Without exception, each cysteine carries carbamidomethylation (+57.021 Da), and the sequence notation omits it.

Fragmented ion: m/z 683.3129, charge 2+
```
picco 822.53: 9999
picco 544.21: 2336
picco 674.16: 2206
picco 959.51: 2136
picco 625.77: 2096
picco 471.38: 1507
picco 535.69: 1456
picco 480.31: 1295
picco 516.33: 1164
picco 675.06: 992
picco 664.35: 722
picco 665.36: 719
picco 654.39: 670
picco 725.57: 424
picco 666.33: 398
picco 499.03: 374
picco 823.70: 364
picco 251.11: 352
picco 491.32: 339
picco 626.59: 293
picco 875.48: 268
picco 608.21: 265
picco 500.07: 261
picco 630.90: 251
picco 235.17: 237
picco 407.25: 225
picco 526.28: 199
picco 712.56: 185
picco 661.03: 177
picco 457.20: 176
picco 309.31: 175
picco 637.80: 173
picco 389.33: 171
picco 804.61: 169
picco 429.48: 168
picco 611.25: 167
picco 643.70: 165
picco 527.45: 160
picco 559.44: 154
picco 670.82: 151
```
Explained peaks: 491.32 (y5); 654.39 (y6); 725.57 (y7); 822.53 (y8); 959.51 (y9); 480.31 (y9++); 625.77 (y11++); 407.25 (b3); 544.21 (b4); 875.48 (b7); 471.38 (y9-H2O++); 251.11 (a2); 516.33 (a4); 674.16 (prec-H2O++); 823.70 (y8 M+1)
Peptide call: DYQHPAYTTGGR
Est. probability: 0.99
Elemental formula: C59H84N18O20
Theoretical neutral mass: 1364.6109 Da
Matched intensity: 75%
Cleavages seen: 6 of 11
Source protein: Ecp2 effector protein-like domain-containing protein (HYQ45_004070, A0A8I2ZTS7)
Organism: Verticillium longisporum
Termini: one end was not made by the enzyme

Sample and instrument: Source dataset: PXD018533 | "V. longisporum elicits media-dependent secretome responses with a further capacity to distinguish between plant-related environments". The biological material was derived from Verticillium longisporum. Supernatant proteins precipitated with TCA/acetone, separated by 12% SDS-PAGE, lanes cut into ten slices, in-gel trypsin digestion; C18 PepMap nano-LC with LTQ Velos Pro MS/MS; Proteome Discoverer Sequest/Mascot search, spectral counting. Recorded for this sample: strain: Vl43; material: culture supernatant (exoproteome); medium: simulated xylem medium; time: 4 days in test medium after 4 days pre-culture. The protein sample was treated with trypsin for digestion. Tandem mass spectra were obtained on LTQ Orbitrap Velos by means of CID fragmentation. MS2 resolution: low (0.5 m/z tolerance).